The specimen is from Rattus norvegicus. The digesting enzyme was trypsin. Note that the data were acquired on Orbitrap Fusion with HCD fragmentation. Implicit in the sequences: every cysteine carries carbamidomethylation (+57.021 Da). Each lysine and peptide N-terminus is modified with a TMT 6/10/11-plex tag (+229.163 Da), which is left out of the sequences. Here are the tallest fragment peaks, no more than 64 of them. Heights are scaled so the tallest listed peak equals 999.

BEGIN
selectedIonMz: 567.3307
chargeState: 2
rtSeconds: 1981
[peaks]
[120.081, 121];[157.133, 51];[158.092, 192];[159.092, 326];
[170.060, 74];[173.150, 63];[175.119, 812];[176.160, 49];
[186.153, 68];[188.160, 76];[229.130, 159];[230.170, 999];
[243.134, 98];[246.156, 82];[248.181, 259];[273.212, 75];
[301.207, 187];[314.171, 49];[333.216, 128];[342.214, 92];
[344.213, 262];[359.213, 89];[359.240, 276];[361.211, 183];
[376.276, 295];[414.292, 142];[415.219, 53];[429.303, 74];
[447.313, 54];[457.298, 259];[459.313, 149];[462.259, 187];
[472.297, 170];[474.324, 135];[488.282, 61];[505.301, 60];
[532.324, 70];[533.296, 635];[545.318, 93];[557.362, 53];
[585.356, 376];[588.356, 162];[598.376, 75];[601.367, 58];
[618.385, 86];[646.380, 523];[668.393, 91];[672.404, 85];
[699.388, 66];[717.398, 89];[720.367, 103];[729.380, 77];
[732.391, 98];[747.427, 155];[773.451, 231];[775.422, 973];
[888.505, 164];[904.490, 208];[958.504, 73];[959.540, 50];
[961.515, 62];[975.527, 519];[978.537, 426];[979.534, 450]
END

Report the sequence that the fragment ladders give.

The precursor's neutral mass is 1132.647 Da, given m/z 567.3307 and charge 2+.

y series, read from the C-terminus, beginning at water plus a proton (19.018):
y1 175.119: +156.101 = R
y2 246.156: +71.037 = A
y3 359.240: +113.084 = L/I
y4 488.282: +129.042 = E
y5 601.367: +113.085 = L/I
y6 672.404: +71.037 = A
y7 773.451: +101.047 = T
Subtracting the last y ion from MH+: 360.20 = M with the terminal +229.16

Reading from the N-terminal end, the b series starts at a proton (1.007):
b1 361.211: +360.204 = M with the terminal +229.16
b2 462.259: +101.048 = T
b3 533.296: +71.037 = A
b4 646.380: +113.084 = L/I
b5 775.422: +129.042 = E
b6 888.505: +113.083 = L/I
b7 959.540: +71.035 = A
Remaining mass between the last b ion and MH+ - H2O: 156.10 = R

The match is the peptide MTALELAR. Its calculated mass is 1132.648 Da. The ladders do not distinguish L from I.

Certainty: near certain, 99%
Assignments:
  175.119 y(1)
  246.156 y(2)
  359.240 y(3)
  488.282 y(4)
  601.367 y(5)
  672.404 y(6)
  773.451 y(7)
  361.211 b(1)
  462.259 b(2)
  533.296 b(3)
  646.380 b(4)
  775.422 b(5)
  888.505 b(6)
  959.540 b(7)
  158.092 y(1)-NH3
  229.130 y(2)-NH3
  342.214 y(3)-NH3
  333.216 a(1)
  505.301 a(3)
  618.385 a(4)
  747.427 a(5)
  314.171 internal ALE
  415.219 internal TALE
  230.170 intact tag